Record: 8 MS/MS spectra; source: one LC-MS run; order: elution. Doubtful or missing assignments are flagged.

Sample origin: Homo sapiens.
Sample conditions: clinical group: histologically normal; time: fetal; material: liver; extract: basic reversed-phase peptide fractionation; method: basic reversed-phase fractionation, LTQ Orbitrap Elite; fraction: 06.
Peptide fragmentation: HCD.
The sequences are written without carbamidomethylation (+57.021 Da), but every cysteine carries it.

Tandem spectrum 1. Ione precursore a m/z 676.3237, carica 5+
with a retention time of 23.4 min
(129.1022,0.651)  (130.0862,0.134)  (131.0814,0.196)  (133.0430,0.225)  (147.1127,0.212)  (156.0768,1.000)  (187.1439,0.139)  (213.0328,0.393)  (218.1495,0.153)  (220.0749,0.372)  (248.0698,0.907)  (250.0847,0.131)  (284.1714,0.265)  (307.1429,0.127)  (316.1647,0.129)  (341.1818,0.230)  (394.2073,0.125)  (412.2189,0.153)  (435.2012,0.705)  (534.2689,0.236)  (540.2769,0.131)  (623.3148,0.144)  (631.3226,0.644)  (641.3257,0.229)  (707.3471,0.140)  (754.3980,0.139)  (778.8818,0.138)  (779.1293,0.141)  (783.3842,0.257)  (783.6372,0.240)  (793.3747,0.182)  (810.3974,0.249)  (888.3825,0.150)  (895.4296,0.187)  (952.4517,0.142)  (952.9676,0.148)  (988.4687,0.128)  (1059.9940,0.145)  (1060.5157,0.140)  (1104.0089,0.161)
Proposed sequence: SCPDKAQTIGNSGSANGIHQQDKAQKQEDKH [weak]
Labelled peaks:
(129.1022,0.651) [unknown]  (130.0862,0.134) [unknown]  (131.0814,0.196) [unknown]  (133.0430,0.225) [immonium C(cam)]  (147.1127,0.212) [unknown]  (156.0768,1.000) [y1]  (187.1439,0.139) [unknown]  (213.0328,0.393) [unknown]  (218.1495,0.153) [unknown]  (220.0749,0.372) [a2]  (248.0698,0.907) [b2]  (250.0847,0.131) [unknown]  (284.1714,0.265) [y2]  (307.1429,0.127) [unknown]  (316.1647,0.129) [unknown]  (341.1818,0.230) [int. PDK]  (394.2073,0.125) [unknown]  (412.2189,0.153) [int. PDKA]  (435.2012,0.705) [unknown]  (534.2689,0.236) [unknown]  (540.2769,0.131) [int. PDKAQ]  (623.3148,0.144) [unknown]  (631.3226,0.644) [unknown]  (641.3257,0.229) [int. PDKAQT]  (707.3471,0.140) [unknown]  (754.3980,0.139) [unknown]  (778.8818,0.138) [unknown]  (779.1293,0.141) [unknown]  (783.3842,0.257) [unknown]  (783.6372,0.240) [unknown]  (793.3747,0.182) [unknown]  (810.3974,0.249) [y13^2+]  (888.3825,0.150) [b8]  (895.4296,0.187) [y7-NH3]  (952.4517,0.142) [unknown]  (952.9676,0.148) [unknown]  (988.4687,0.128) [unknown]  (1059.9940,0.145) [unknown]  (1060.5157,0.140) [unknown]  (1104.0089,0.161) [unknown]

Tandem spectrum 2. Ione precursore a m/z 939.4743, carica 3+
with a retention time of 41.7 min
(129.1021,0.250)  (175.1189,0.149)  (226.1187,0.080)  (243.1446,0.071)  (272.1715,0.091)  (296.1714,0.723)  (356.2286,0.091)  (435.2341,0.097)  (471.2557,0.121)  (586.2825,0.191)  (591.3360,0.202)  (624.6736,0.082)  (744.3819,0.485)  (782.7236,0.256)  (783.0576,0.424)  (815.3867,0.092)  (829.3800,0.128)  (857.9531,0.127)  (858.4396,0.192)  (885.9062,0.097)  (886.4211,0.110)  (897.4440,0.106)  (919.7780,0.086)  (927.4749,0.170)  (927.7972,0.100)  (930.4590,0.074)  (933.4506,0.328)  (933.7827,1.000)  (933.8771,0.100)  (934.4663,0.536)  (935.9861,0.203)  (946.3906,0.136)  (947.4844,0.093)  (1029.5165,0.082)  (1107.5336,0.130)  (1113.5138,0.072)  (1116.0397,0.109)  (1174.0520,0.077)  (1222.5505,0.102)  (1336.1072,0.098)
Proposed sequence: KNIDDGTSDRPYSHALVAGIDRYPR [strong]
Mods: none
Formula: C121H190N38O40
Protein: Large ribosomal subunit protein eL27 (RPL27, P61353)
Residues: 27-51
Taxon: Homo sapiens
Labelled peaks:
(129.1021,0.250) [unknown]  (175.1189,0.149) [y1]  (226.1187,0.080) [b2-NH3]  (243.1446,0.071) [b2]  (272.1715,0.091) [y2]  (296.1714,0.723) [y4^2+]  (356.2286,0.091) [b3]  (435.2341,0.097) [y3]  (471.2557,0.121) [b4]  (586.2825,0.191) [b5]  (591.3360,0.202) [y4]  (624.6736,0.082) [unknown]  (744.3819,0.485) [unknown]  (782.7236,0.256) [unknown]  (783.0576,0.424) [unknown]  (815.3867,0.092) [unknown]  (829.3800,0.128) [b15^2+]  (857.9531,0.127) [y15^2+]  (858.4396,0.192) [unknown]  (885.9062,0.097) [unknown]  (886.4211,0.110) [unknown]  (897.4440,0.106) [unknown]  (919.7780,0.086) [unknown]  (927.4749,0.170) [unknown]  (927.7972,0.100) [unknown]  (930.4590,0.074) [unknown]  (933.4506,0.328) [unknown]  (933.7827,1.000) [unknown]  (933.8771,0.100) [unknown]  (934.4663,0.536) [unknown]  (935.9861,0.203) [unknown]  (946.3906,0.136) [unknown]  (947.4844,0.093) [unknown]  (1029.5165,0.082) [unknown]  (1107.5336,0.130) [unknown]  (1113.5138,0.072) [unknown]  (1116.0397,0.109) [unknown]  (1174.0520,0.077) [unknown]  (1222.5505,0.102) [unknown]  (1336.1072,0.098) [unknown]

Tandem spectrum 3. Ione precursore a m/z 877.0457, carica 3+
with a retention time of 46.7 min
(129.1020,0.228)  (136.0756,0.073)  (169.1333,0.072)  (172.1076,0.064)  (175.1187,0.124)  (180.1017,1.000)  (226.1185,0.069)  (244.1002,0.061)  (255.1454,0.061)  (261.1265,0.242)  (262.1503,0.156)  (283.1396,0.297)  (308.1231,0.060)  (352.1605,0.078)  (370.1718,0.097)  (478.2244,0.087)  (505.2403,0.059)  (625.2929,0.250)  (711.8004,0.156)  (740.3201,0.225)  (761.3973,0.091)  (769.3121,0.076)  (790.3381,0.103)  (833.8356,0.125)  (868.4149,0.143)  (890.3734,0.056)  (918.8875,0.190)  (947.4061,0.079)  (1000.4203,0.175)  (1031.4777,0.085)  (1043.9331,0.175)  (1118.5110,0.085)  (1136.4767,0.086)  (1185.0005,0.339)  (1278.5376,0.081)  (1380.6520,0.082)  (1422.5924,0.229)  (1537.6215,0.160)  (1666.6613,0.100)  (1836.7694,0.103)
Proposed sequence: IM(ox)PGQSYGLEDGSCSYKDFSESR [very strong]
Mods: oxidation on M2
Formula: C110H165N29O42S2
Protein: Heterogeneous nuclear ribonucleoprotein L (HNRNPL, P14866)
Residues: 459-481
Taxon: Homo sapiens
Labelled peaks:
(129.1020,0.228) [unknown]  (136.0756,0.073) [immonium Y]  (169.1333,0.072) [unknown]  (172.1076,0.064) [unknown]  (175.1187,0.124) [y1]  (180.1017,1.000) [unknown]  (226.1185,0.069) [unknown]  (244.1002,0.061) [unknown]  (255.1454,0.061) [unknown]  (261.1265,0.242) [b2]  (262.1503,0.156) [y2]  (283.1396,0.297) [int. PGQ]  (308.1231,0.060) [int. SYG]  (352.1605,0.078) [unknown]  (370.1718,0.097) [int. PGQS]  (478.2244,0.087) [y4]  (505.2403,0.059) [unknown]  (625.2929,0.250) [y5]  (711.8004,0.156) [y12^2+]  (740.3201,0.225) [y6]  (761.3973,0.091) [unknown]  (769.3121,0.076) [y13^2+]  (790.3381,0.103) [y21^3+]  (833.8356,0.125) [y14^2+]  (868.4149,0.143) [y7]  (890.3734,0.056) [y15^2+]  (918.8875,0.190) [y16^2+]  (947.4061,0.079) [unknown]  (1000.4203,0.175) [y17^2+]  (1031.4777,0.085) [y8]  (1043.9331,0.175) [y18^2+]  (1118.5110,0.085) [y9]  (1136.4767,0.086) [y20^2+]  (1185.0005,0.339) [y21^2+]  (1278.5376,0.081) [y10]  (1380.6520,0.082) [unknown]  (1422.5924,0.229) [y12]  (1537.6215,0.160) [y13]  (1666.6613,0.100) [y14]  (1836.7694,0.103) [y16]

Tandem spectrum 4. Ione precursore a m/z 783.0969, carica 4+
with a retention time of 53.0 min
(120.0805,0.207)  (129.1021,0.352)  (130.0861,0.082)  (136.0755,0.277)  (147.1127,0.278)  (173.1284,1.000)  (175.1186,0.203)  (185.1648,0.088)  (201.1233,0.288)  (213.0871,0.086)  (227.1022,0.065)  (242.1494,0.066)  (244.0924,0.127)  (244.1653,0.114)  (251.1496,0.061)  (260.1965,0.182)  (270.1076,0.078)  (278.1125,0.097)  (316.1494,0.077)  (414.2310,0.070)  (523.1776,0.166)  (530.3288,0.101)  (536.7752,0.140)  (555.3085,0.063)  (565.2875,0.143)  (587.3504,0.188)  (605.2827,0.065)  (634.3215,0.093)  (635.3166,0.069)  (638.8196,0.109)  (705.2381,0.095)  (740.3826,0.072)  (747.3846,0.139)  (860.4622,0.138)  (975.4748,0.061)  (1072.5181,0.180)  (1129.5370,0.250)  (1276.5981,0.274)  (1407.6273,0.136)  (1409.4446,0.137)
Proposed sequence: SLDQTDMHGDSEYNIM(ox)FGPDICGPGTKK [weak]; SLDQTDM(ox)HGDSEYNIMFGPDICGPGTKK [weak]
The doubt is over which residue is modified.
Protein: Calreticulin (CALR, P27797)
Residues: 116-143
Taxon: Homo sapiens
Labelled peaks, taking the likeliest candidate:
(120.0805,0.207) [immonium F]  (129.1021,0.352) [y1-H2O]  (130.0861,0.082) [y1-NH3]  (136.0755,0.277) [immonium Y]  (147.1127,0.278) [y1]  (173.1284,1.000) [a2]  (175.1186,0.203) [unknown]  (185.1648,0.088) [unknown]  (201.1233,0.288) [b2]  (213.0871,0.086) [int. PD]  (227.1022,0.065) [unknown]  (242.1494,0.066) [unknown]  (244.0924,0.127) [int. DQ]  (244.1653,0.114) [unknown]  (251.1496,0.061) [unknown]  (260.1965,0.182) [unknown]  (270.1076,0.078) [int. GPD]  (278.1125,0.097) [int. YN]  (316.1494,0.077) [b3]  (414.2310,0.070) [unknown]  (523.1776,0.166) [unknown]  (530.3288,0.101) [y5]  (536.7752,0.140) [y10^2+]  (555.3085,0.063) [unknown]  (565.2875,0.143) [y11^2+]  (587.3504,0.188) [y6]  (605.2827,0.065) [unknown]  (634.3215,0.093) [unknown]  (635.3166,0.069) [unknown]  (638.8196,0.109) [y12^2+]  (705.2381,0.095) [unknown]  (740.3826,0.072) [unknown]  (747.3846,0.139) [y7]  (860.4622,0.138) [y8]  (975.4748,0.061) [unknown]  (1072.5181,0.180) [unknown]  (1129.5370,0.250) [unknown]  (1276.5981,0.274) [unknown]  (1407.6273,0.136) [unknown]  (1409.4446,0.137) [unknown]

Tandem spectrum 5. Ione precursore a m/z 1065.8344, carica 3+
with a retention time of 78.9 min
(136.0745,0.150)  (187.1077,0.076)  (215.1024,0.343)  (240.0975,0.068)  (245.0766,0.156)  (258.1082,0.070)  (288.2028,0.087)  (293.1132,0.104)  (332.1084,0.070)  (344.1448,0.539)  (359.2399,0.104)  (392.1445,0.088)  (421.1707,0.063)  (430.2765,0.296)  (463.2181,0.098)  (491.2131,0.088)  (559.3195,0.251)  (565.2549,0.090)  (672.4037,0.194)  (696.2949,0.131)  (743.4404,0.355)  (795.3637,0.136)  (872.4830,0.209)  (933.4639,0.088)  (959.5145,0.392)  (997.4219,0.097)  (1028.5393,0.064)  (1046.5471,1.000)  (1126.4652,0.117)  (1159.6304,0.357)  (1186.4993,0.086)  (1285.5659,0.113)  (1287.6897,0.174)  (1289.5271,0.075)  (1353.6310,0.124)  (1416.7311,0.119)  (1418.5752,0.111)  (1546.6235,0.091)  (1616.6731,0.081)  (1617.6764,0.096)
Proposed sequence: VDEFPLCGHMVSDEYEQLSSEALEAARI [very strong]
Mods: only the fixed ones
Formula: C137H211N35O49S2
Protein: Large ribosomal subunit protein uL16 (RPL10, P27635)
Residues: 43-70
Taxon: Homo sapiens
Labelled peaks:
(136.0745,0.150) [immonium Y]  (187.1077,0.076) [a2]  (215.1024,0.343) [b2]  (240.0975,0.068) [int. EQ-H2O]  (245.0766,0.156) [int. DE]  (258.1082,0.070) [int. EQ]  (288.2028,0.087) [y2]  (293.1132,0.104) [int. EY]  (332.1084,0.070) [int. SDE]  (344.1448,0.539) [b3]  (359.2399,0.104) [y3]  (392.1445,0.088) [int. DEF]  (421.1707,0.063) [int. YEQ]  (430.2765,0.296) [y4]  (463.2181,0.098) [a4]  (491.2131,0.088) [b4]  (559.3195,0.251) [y5]  (565.2549,0.090) [int. PLCGH]  (672.4037,0.194) [y6]  (696.2949,0.131) [int. PLCGHM]  (743.4404,0.355) [y7]  (795.3637,0.136) [unknown]  (872.4830,0.209) [y8]  (933.4639,0.088) [unknown]  (959.5145,0.392) [y9]  (997.4219,0.097) [unknown]  (1028.5393,0.064) [y10-H2O]  (1046.5471,1.000) [y10]  (1126.4652,0.117) [unknown]  (1159.6304,0.357) [y11]  (1186.4993,0.086) [b10]  (1285.5659,0.113) [b11]  (1287.6897,0.174) [y12]  (1289.5271,0.075) [unknown]  (1353.6310,0.124) [unknown]  (1416.7311,0.119) [y13]  (1418.5752,0.111) [unknown]  (1546.6235,0.091) [unknown]  (1616.6731,0.081) [b14]  (1617.6764,0.096) [b14 13C]

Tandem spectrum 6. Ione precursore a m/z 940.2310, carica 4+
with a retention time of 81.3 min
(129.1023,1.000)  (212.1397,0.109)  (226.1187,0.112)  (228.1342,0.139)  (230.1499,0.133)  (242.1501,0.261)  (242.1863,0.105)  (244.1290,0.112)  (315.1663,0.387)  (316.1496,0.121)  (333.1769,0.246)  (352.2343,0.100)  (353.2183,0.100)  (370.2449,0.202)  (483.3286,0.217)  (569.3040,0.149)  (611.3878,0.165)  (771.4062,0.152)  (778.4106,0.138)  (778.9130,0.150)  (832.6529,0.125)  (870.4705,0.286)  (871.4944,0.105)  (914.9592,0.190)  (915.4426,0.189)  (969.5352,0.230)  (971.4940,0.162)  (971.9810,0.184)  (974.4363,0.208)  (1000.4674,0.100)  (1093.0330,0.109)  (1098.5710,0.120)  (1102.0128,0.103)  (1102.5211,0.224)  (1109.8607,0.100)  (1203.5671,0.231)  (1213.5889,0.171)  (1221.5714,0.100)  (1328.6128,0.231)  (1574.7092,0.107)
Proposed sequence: KLQIQCVVEDDKVGTDLLEEEITKFEEHVQSV [strong]
Mods: only the fixed ones
Formula: C163H265N41O58S
Protein: Elongation factor 1-delta (EEF1D, P29692)
Residues: 242-273
Taxon: Homo sapiens
Labelled peaks:
(129.1023,1.000) [unknown]  (212.1397,0.109) [unknown]  (226.1187,0.112) [unknown]  (228.1342,0.139) [unknown]  (230.1499,0.133) [unknown]  (242.1501,0.261) [unknown]  (242.1863,0.105) [b2]  (244.1290,0.112) [unknown]  (315.1663,0.387) [y3-H2O]  (316.1496,0.121) [y3-NH3]  (333.1769,0.246) [y3]  (352.2343,0.100) [b3-H2O]  (353.2183,0.100) [b3-NH3]  (370.2449,0.202) [b3]  (483.3286,0.217) [b4]  (569.3040,0.149) [y5]  (611.3878,0.165) [b5]  (771.4062,0.152) [unknown]  (778.4106,0.138) [b13^2+]  (778.9130,0.150) [b13^2+ 13C]  (832.6529,0.125) [unknown]  (870.4705,0.286) [unknown]  (871.4944,0.105) [unknown]  (914.9592,0.190) [b16^2+]  (915.4426,0.189) [unknown]  (969.5352,0.230) [unknown]  (971.4940,0.162) [b17^2+]  (971.9810,0.184) [unknown]  (974.4363,0.208) [unknown]  (1000.4674,0.100) [unknown]  (1093.0330,0.109) [y19-H2O^2+]  (1098.5710,0.120) [unknown]  (1102.0128,0.103) [unknown]  (1102.5211,0.224) [unknown]  (1109.8607,0.100) [unknown]  (1203.5671,0.231) [unknown]  (1213.5889,0.171) [unknown]  (1221.5714,0.100) [unknown]  (1328.6128,0.231) [unknown]  (1574.7092,0.107) [unknown]

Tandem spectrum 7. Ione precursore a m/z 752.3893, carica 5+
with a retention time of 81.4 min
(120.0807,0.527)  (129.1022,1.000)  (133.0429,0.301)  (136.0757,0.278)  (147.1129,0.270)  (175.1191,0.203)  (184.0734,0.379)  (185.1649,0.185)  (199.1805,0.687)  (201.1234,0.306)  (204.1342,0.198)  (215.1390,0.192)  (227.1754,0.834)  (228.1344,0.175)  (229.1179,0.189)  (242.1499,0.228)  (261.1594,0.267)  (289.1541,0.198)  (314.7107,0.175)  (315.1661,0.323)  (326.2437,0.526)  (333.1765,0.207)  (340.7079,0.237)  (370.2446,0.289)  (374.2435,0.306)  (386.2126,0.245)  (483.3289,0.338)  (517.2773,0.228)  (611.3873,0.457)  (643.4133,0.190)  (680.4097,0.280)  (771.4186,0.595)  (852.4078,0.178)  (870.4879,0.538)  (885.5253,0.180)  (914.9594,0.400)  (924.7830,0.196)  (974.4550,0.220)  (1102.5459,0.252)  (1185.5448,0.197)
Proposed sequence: KLQIQCVVEDDKVGTDLLEEEITKFEEHVQSV [strong]
Mods: only the fixed ones
Formula: C163H265N41O58S
Protein: Elongation factor 1-delta (EEF1D, P29692)
Residues: 242-273
Taxon: Homo sapiens
Labelled peaks:
(120.0807,0.527) [immonium F]  (129.1022,1.000) [unknown]  (133.0429,0.301) [immonium C(cam)]  (136.0757,0.278) [unknown]  (147.1129,0.270) [unknown]  (175.1191,0.203) [unknown]  (184.0734,0.379) [unknown]  (185.1649,0.185) [unknown]  (199.1805,0.687) [unknown]  (201.1234,0.306) [unknown]  (204.1342,0.198) [unknown]  (215.1390,0.192) [unknown]  (227.1754,0.834) [unknown]  (228.1344,0.175) [unknown]  (229.1179,0.189) [unknown]  (242.1499,0.228) [unknown]  (261.1594,0.267) [unknown]  (289.1541,0.198) [unknown]  (314.7107,0.175) [unknown]  (315.1661,0.323) [y3-H2O]  (326.2437,0.526) [unknown]  (333.1765,0.207) [y3]  (340.7079,0.237) [unknown]  (370.2446,0.289) [b3]  (374.2435,0.306) [unknown]  (386.2126,0.245) [b6^2+]  (483.3289,0.338) [b4]  (517.2773,0.228) [unknown]  (611.3873,0.457) [b5]  (643.4133,0.190) [unknown]  (680.4097,0.280) [unknown]  (771.4186,0.595) [b6]  (852.4078,0.178) [y14^2+]  (870.4879,0.538) [b7]  (885.5253,0.180) [unknown]  (914.9594,0.400) [b16^2+]  (924.7830,0.196) [unknown]  (974.4550,0.220) [y8]  (1102.5459,0.252) [y9]  (1185.5448,0.197) [unknown]

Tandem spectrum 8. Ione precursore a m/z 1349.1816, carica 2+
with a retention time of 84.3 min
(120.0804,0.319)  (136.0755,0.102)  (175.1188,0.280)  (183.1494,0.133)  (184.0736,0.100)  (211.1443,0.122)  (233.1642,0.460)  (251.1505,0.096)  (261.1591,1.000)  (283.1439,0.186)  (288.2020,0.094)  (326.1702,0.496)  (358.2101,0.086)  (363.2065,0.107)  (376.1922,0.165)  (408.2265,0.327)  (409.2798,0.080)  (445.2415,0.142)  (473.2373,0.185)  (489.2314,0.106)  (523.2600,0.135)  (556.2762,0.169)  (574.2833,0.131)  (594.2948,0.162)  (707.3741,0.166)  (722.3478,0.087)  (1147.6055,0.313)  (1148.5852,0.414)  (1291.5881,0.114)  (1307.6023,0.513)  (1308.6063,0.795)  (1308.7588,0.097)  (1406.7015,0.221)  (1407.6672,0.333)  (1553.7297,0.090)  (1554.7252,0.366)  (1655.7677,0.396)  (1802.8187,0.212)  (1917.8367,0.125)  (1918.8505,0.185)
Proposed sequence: LFFYPLDFTFVCPTEIIAFSNR [strong]
Mods: only the fixed ones
Formula: C131H185N27O33S
Protein: Peroxiredoxin-2 (PRDX2, P32119)
Residues: 40-61
Taxon: Homo sapiens
Labelled peaks:
(120.0804,0.319) [immonium F]  (136.0755,0.102) [immonium Y]  (175.1188,0.280) [y1]  (183.1494,0.133) [unknown]  (184.0736,0.100) [unknown]  (211.1443,0.122) [unknown]  (233.1642,0.460) [a2]  (251.1505,0.096) [unknown]  (261.1591,1.000) [b2]  (283.1439,0.186) [unknown]  (288.2020,0.094) [unknown]  (326.1702,0.496) [int. PLD]  (358.2101,0.086) [unknown]  (363.2065,0.107) [unknown]  (376.1922,0.165) [y3]  (408.2265,0.327) [b3]  (409.2798,0.080) [unknown]  (445.2415,0.142) [unknown]  (473.2373,0.185) [int. PLDF]  (489.2314,0.106) [int. YPLD]  (523.2600,0.135) [y4]  (556.2762,0.169) [unknown]  (574.2833,0.131) [int. PLDFT]  (594.2948,0.162) [y5]  (707.3741,0.166) [y6]  (722.3478,0.087) [unknown]  (1147.6055,0.313) [y10]  (1148.5852,0.414) [unknown]  (1291.5881,0.114) [unknown]  (1307.6023,0.513) [unknown]  (1308.6063,0.795) [unknown]  (1308.7588,0.097) [unknown]  (1406.7015,0.221) [y12]  (1407.6672,0.333) [unknown]  (1553.7297,0.090) [unknown]  (1554.7252,0.366) [unknown]  (1655.7677,0.396) [unknown]  (1802.8187,0.212) [unknown]  (1917.8367,0.125) [unknown]  (1918.8505,0.185) [unknown]